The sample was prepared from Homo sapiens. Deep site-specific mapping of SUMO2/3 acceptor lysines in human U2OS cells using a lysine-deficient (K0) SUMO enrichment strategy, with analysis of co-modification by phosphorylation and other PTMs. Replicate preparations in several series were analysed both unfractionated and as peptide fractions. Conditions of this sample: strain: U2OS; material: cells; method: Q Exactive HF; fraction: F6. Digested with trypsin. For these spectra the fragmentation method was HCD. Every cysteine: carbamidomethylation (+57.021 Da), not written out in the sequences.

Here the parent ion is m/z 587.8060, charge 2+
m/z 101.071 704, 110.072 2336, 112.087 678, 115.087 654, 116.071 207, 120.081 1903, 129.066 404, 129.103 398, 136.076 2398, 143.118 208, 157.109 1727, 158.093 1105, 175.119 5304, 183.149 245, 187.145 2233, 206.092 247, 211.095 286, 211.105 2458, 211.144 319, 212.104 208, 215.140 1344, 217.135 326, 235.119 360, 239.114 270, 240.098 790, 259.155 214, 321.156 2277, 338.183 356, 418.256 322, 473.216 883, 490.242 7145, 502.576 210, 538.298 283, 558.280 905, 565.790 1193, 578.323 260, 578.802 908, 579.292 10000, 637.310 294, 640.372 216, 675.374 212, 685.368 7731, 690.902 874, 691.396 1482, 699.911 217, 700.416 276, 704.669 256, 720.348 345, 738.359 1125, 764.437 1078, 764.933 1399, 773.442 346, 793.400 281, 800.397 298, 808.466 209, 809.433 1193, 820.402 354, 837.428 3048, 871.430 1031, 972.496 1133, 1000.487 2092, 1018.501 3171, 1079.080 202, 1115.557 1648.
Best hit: RFADFTVYR
Match confidence: 99%
Other candidates: -
Modifications: none
Precursor error: +3.7 ppm
Bonds covered: 8 of 8
Observed mass: 1173.597 Da
Order not fixed by the main ion series: none
Assigned peaks: 175.119 -> y(1)+ | 338.183 -> y(2)+ | 538.298 -> y(4)+ | 685.368 -> y(5)+ | 800.397 -> y(6)+ | 871.430 -> y(7)+ | 1018.501 -> y(8)+ | 490.242 -> b(4)+ | 637.310 -> b(5)+ | 738.359 -> b(6)+ | 837.428 -> b(7)+ | 1000.487 -> b(8)+ | 157.109 -> y(1)-H2O+ | 158.093 -> y(1)-NH3+ | 321.156 -> y(2)-NH3+ | 473.216 -> b(4)-NH3+ | 720.348 -> b(6)-H2O+ | 820.402 -> b(7)-NH3+ | 809.433 -> a(7)+ | 972.496 -> a(8)+ | 578.802 -> p-H2O++ | 579.292 -> p-NH3++ | 112.087 -> Imm-R-NH3 | 120.081 -> Imm-F | 136.076 -> Imm-Y